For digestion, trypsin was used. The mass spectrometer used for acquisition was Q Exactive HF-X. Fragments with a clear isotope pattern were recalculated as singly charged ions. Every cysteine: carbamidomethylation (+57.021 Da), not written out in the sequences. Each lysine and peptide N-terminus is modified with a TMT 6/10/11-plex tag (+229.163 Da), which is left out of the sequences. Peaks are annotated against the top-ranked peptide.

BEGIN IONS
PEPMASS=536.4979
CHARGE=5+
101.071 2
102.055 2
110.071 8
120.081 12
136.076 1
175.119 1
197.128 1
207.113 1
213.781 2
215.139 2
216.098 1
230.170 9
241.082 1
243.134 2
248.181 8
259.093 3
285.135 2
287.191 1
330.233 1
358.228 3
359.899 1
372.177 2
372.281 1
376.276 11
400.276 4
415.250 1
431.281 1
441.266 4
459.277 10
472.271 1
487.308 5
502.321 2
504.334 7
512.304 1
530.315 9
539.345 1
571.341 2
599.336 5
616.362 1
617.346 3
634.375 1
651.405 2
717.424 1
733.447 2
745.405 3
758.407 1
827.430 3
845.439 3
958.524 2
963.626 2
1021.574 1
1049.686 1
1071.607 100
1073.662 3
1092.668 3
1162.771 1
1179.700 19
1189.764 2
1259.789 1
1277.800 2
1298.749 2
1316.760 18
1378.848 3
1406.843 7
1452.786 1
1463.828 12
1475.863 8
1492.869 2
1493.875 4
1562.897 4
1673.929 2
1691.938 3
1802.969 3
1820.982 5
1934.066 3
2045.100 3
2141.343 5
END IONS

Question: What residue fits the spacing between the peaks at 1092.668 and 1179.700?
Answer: Observed 87.032, residue mass 87.032, matched to serine (S).

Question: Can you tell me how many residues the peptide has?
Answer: 18 residues long.

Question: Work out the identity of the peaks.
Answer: [(376.276, "y1"), (963.626, "y4"), (1092.668, "y5"), (1179.700, "y6"), (1316.760, "y7"), (1463.828, "y8"), (1562.897, "y9"), (1691.938, "y10"), (1820.982, "y11"), (1934.066, "y12"), (287.191, "b1"), (358.228, "b2"), (459.277, "b3"), (530.315, "b4"), (617.346, "b5"), (745.405, "b6"), (1298.749, "y7-H2O"), (1673.929, "y10-H2O"), (1802.969, "y11-H2O"), (958.524, "y12-H2O++"), (2045.100, "y13-NH3"), (441.266, "b3-H2O"), (512.304, "b4-H2O"), (599.336, "b5-H2O"), (330.233, "a2"), (431.281, "a3"), (502.321, "a4"), (215.139, "internal LE-CO"), (216.098, "internal SQ"), (241.082, "internal EE-H2O"), (243.134, "internal LE"), (259.093, "internal EE"), (285.135, "internal FH"), (372.177, "internal LEE"), (487.308, "internal EK"), (101.071, "Imm-Q"), (102.055, "Imm-E"), (110.071, "Imm-H"), (120.081, "Imm-F"), (230.170, "tag ion")]

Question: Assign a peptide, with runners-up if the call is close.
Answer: {"GATASQLEEVFHSEKETK": "99%"}

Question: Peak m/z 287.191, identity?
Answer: The peak at m/z 287.191 comes from b1, that is, the first residue (G), charge 1+.

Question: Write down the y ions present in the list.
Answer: y1, y4, y5, y6, y7, y8, y9, y10, y11 and y12.